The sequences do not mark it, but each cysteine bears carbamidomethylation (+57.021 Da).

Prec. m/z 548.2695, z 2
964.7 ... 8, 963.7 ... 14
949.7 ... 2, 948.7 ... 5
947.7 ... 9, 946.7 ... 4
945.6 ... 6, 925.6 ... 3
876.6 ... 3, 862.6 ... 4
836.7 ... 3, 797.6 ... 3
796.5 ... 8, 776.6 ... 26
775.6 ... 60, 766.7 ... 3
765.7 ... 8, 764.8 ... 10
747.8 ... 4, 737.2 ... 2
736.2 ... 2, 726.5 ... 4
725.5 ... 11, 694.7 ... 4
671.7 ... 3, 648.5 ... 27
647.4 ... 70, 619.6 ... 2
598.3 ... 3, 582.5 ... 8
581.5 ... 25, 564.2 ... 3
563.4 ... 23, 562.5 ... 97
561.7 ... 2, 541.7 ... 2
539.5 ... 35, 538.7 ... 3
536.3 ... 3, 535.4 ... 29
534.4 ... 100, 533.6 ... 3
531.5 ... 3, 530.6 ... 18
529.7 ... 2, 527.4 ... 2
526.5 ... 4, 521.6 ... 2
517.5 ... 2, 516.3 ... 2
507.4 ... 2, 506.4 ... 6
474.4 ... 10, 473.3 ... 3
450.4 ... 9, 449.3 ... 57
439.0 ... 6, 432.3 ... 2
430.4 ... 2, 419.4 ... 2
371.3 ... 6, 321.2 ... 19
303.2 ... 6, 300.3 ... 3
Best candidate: AVEAYLQSTN
Estimated confidence: 99%
Modifications: none | Theoretical neutral mass: 1094.5244 Da | Mass error: +0.0 ppm | Backbone bonds with an ion: 8 of 9 | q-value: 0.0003 | Observed mass: 1094.524 Da
Annotation: {"300.3": "b3", "303.2": "y3-H2O", "321.2": "y3", "371.3": "b4", "432.3": "y4-NH3", "449.3": "y4", "450.4": "y4 13C", "506.4": "a5", "516.3": "b5-H2O", "534.4": "b5", "535.4": "b5 13C", "539.5": "prec-H2O^2", "562.5": "y5", "563.4": "y5 13C", "647.4": "b6", "648.5": "b6 13C", "725.5": "y6", "726.5": "y6 13C", "775.6": "b7", "776.6": "b7 13C", "796.5": "y7", "797.6": "y7 13C", "862.6": "b8", "925.6": "y8", "945.6": "b9-H2O", "963.7": "b9", "964.7": "b9 13C"}

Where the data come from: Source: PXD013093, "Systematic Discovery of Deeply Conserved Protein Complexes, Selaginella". The sample comes from Selaginella moellendorffii. Conditions of this sample: run type: fraction series; material: green tissue; extract: native protein extract, size exclusion chromatography; fraction: SEC fraction 30. For digestion, trypsin was used. MS used: Orbitrap Fusion Lumos. MS2 resolution: low (0.5 m/z tolerance).